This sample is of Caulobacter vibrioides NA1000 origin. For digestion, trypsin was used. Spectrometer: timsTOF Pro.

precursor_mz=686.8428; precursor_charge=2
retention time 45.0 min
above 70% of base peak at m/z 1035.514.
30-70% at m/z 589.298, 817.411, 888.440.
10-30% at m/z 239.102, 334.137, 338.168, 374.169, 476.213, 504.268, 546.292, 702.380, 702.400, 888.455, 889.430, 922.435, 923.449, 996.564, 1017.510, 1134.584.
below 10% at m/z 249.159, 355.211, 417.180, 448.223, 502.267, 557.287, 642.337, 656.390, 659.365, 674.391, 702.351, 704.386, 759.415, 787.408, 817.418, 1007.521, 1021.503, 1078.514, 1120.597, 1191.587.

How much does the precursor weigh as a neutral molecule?
It comes to 1371.671 Da, via (m/z − 1.00728) × 2.

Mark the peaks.
239.102 → y2
334.137 → internal DAF
338.168 → y3
448.223 → a4
476.213 → b4
502.267 → internal KMEL
589.298 → b5
674.391 → a6
702.380 → b6
817.411 → b7
888.455 → b8
1007.521 → a9
1017.510 → b9-H2O
1035.514 → b9
1134.584 → b10
1191.587 → b11

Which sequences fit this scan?
SKMELLDAFVGY
Certainty: 99%
Also possible: -

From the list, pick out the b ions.
b4, b5, b6, b7, b8, b9, b10 and b11.